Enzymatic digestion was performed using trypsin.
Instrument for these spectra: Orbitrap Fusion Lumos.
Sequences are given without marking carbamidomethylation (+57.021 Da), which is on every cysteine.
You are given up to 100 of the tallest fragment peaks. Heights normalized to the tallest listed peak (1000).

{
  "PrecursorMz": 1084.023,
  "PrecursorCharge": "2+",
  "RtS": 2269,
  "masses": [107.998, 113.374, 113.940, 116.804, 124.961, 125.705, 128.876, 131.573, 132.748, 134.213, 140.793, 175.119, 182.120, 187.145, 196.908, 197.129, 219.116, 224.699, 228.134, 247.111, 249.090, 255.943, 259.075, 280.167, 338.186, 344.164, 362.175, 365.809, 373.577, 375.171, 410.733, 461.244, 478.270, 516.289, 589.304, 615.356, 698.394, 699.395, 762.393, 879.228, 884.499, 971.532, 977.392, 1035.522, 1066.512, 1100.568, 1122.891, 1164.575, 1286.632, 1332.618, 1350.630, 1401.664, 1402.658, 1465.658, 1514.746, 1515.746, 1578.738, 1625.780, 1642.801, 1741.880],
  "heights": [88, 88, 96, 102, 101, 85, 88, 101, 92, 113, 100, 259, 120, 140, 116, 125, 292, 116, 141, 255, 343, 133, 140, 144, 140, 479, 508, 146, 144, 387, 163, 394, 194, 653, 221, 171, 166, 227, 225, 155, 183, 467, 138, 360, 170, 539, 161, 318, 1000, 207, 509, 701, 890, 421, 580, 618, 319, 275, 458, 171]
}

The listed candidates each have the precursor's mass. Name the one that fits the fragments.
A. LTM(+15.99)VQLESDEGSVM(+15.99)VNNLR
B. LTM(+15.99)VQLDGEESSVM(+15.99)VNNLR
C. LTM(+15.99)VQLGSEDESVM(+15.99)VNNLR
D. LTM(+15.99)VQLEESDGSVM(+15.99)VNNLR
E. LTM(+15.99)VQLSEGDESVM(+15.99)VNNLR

The peptide is LTM(+15.99)VQLDGEESSVM(+15.99)VNNLR (B). Matched fragment ions of the b and y series: 9 for A, 12 for B, 9 for C, 9 for D and 9 for E.

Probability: 0.99
Peaks accounted for: 175.12: y1, 187.15: a2, 197.13: b2-H2O, 344.16: b3-H2O, 362.18: b3, 375.17: int. M(+15.99)VQ, 461.24: b4, 516.29: y4, 589.30: b5, 615.36: y5, 698.39: y6-CH4SO, 762.39: y6, 884.50: y8-CH4SO, 971.53: y9-CH4SO, 1035.52: y9, 1100.57: y10-CH4SO, 1164.58: y10, 1286.63: y12-CH4SO, 1332.62: y12-H2O, 1350.63: y12, 1401.66: y13-CH4SO, 1402.66: y13-CH4SO iso1, 1465.66: y13, 1514.75: y14-CH4SO, 1515.75: y14-CH4SO iso1, 1578.74: y14, 1642.80: y15-CH4SO, 1741.88: y16-CH4SO